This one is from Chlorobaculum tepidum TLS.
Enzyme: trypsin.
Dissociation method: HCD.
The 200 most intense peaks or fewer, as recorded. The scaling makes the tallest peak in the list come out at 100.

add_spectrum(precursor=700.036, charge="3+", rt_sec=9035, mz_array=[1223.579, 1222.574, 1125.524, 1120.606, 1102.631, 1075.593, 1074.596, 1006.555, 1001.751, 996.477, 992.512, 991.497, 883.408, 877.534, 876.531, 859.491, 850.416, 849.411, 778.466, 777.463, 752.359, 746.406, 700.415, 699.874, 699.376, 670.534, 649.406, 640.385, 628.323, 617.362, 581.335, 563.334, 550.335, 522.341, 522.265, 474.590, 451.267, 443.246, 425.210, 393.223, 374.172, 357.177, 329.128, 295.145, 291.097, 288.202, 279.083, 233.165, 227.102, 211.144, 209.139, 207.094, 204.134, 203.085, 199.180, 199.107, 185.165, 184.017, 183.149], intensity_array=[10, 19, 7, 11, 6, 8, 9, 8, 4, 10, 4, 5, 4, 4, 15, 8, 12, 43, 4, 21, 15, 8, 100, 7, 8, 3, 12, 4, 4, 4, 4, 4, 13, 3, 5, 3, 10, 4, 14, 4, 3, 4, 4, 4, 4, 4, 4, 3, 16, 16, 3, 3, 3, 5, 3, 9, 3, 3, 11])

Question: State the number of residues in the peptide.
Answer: 18 residues.

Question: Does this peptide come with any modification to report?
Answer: No reportable modification.

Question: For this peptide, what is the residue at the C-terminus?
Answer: R, arginine.

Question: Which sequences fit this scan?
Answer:
- VTLHVVQVPEFPTEEAFR - confident

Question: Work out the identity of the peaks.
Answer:
| m/z | ion |
|---|---|
| 199.11 | PT internal |
| 227.10 | PE internal |
| 374.17 | PEF internal |
| 393.22 | y3 |
| 425.21 | y7(2+) |
| 451.27 | b4 |
| 522.27 | y4 |
| 522.34 | a5 |
| 550.34 | b5 |
| 649.41 | b6 |
| 752.36 | y6 |
| 777.46 | b7 |
| 778.47 | b7+i |
| 849.41 | y7 |
| 850.42 | y7+i |
| 876.53 | b8 |
| 877.53 | b8+i |
| 991.50 | y17-NH3(2+) |
| 996.48 | y8 |
| 1102.63 | b10 |
| 1125.52 | y9 |
| 1222.57 | y10 |
| 1223.58 | y10+i |

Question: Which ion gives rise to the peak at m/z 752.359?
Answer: m/z 752.359 corresponds to y6, i.e. the last 6 residues (TEEAFR), charge 1+.

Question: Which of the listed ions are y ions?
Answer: y3, y4, y6, y7, y8, y9 and y10.